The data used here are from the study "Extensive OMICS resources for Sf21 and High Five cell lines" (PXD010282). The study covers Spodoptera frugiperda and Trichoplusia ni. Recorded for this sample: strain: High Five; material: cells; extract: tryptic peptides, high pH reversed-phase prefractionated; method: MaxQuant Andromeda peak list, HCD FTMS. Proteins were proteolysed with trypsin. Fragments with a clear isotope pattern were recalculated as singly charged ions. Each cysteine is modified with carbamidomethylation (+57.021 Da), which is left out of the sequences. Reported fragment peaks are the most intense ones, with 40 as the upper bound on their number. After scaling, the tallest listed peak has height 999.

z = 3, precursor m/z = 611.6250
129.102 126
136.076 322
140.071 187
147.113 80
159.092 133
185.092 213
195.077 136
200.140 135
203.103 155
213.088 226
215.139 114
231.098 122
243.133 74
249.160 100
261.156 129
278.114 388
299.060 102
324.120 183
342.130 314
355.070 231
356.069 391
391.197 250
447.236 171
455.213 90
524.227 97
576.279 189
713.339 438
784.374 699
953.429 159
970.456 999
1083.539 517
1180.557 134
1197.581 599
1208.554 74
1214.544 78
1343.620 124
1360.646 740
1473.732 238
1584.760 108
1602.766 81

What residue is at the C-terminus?
Lysine (K)

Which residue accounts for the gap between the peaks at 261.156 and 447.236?
The observed gap, 186.080, agrees with the residue mass of tryptophan (W), 186.079.

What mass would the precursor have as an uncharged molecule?
1831.853 Da, found by subtracting 1.00728 from the m/z and multiplying the difference by 3.

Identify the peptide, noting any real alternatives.
ETELYNLWAHEWNK
Estimated probability: 99%

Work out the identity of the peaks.
970.456,y7
1360.646,y10
784.374,y6
1197.581,y9
1083.539,y8
713.339,y5
278.114,internal YN
136.076,immonium Y
342.130,b3-H2O
391.197,internal LYN
1473.732,y11
213.088,b2-H2O
576.279,y4
447.236,y3
953.429,y7-NH3
203.103,a2
1180.557,y9-NH3
159.092,immonium W
261.156,y2
129.102,y1-H2O
1343.620,y10-NH3
231.098,b2
215.139,internal EL-CO
1584.760,y12-H2O
524.227,internal WAHE
455.213,b4-H2O
1602.766,y12
147.113,y1
243.133,internal EL

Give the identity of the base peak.
Ion y7 is the peak at m/z 970.456: the last 7 residues (WAHEWNK), charge 1+.

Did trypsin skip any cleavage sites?
None present.

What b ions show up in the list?
b2.

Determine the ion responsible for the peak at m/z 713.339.
The peak at m/z 713.339 belongs to y5, i.e. the last 5 residues (HEWNK), charge 1+.